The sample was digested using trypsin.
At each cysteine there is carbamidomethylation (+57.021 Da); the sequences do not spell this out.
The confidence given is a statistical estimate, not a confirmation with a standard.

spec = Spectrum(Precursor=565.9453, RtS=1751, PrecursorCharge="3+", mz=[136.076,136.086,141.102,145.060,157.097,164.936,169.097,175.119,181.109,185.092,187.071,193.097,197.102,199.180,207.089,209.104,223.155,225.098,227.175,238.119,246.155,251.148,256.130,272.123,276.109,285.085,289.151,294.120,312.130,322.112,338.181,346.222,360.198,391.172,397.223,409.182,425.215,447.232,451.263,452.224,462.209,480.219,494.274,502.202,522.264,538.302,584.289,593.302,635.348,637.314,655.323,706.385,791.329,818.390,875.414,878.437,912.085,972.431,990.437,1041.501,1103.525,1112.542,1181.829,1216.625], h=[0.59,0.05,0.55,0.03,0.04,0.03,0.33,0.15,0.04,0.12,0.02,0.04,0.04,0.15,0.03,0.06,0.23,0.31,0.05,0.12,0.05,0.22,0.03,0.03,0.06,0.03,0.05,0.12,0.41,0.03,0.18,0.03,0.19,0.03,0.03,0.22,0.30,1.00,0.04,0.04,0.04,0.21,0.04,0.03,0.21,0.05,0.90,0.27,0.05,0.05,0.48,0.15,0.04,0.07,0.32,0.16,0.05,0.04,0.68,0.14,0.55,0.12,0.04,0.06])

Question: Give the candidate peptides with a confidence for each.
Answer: APSSHIIN(deam)GYAHSNAR
Confidence: 99%

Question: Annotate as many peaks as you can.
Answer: 136.076 is immonium Y, 141.102 is a2, 157.097 is int(PS-CO), 169.097 is b2, 175.119 is y1, 181.109 is int(AH-CO), 185.092 is int(PS), 197.102 is int(SH-CO), 199.180 is int(II-CO), 207.089 is int(SH-H2O), 209.104 is int(AH), 223.155 is int(HI-CO), 225.098 is int(SH), 227.175 is int(II), 238.119 is b3-H2O, 246.155 is y2, 251.148 is int(HI), 256.130 is b3, 272.123 is int(PSS), 294.120 is int(SSH-H2O), 312.130 is int(SSH), 338.181 is int(SHI), 360.198 is y3, 409.182 is int(PSSH), 425.215 is int(SSHI), 447.232 is y4, 451.263 is int(SHII), 452.224 is a5, 462.209 is b5-H2O, 480.219 is b5, 522.264 is int(PSSHI), 584.289 is y5, 593.302 is b6, 635.348 is int(PSSHII), 637.314 is y6-H2O, 655.323 is y6, 706.385 is b7, 818.390 is y7, 875.414 is y8, 878.437 is b9, 972.431 is y9-H2O, 990.437 is y9, 1041.501 is b10, 1103.525 is y10, 1112.542 is b11

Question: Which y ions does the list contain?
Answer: y1, y2, y3, y4, y5, y6, y7, y8, y9 and y10.

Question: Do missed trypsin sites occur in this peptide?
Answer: None.

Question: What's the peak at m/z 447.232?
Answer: You are looking at y4 at m/z 447.232, which corresponds to the last 4 residues (SNAR), charge 1+.

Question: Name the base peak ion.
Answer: The peak at m/z 447.232 belongs to y4, i.e. the last 4 residues (SNAR), charge 1+.